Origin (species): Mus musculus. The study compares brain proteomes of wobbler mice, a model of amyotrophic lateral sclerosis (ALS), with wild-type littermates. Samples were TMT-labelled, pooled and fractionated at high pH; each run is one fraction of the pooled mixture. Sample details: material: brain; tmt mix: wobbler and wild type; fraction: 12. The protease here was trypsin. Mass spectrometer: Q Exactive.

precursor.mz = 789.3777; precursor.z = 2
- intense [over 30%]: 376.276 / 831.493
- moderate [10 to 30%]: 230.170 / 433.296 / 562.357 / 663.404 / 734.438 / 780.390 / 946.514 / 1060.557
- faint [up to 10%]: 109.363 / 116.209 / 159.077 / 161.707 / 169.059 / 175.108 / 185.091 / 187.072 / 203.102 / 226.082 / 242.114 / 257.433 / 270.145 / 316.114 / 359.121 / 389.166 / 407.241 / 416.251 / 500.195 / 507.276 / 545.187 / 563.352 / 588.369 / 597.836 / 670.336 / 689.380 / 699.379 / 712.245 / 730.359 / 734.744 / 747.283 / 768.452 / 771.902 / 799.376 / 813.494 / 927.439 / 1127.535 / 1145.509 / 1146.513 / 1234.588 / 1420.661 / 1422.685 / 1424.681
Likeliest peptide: TTGEENDPATWK[TMT6plex]
How sure: very high
Modifications: a TMT 6/10/11-plex tag on K12 | Chemical formula: C65[13C]4H105N16[15N]O25 | Cleavages seen: 9 of 11 | From protein: Isoform 6 of Dynamin-1-like protein (Dnm1l, Q8K1M6-6) | Protein positions: 78-89
Explained peaks: 159.077 internal TG | 169.059 internal GE-H2O | 175.108 a2 | 185.091 b2-H2O | 187.072 internal GE | 203.102 b2 | 230.170 whole tag | 242.114 b3-H2O | 270.145 internal PAT | 316.114 internal GEE | 359.121 internal END | 376.276 y1 | 389.166 b4 | 500.195 b5-H2O | 562.357 y2 | 663.404 y3 | 730.359 y11-NH3++ | 734.438 y4 | 747.283 b7 | 780.390 parent-H2O++ | 813.494 y5-H2O | 831.493 y5 | 946.514 y6 | 1060.557 y7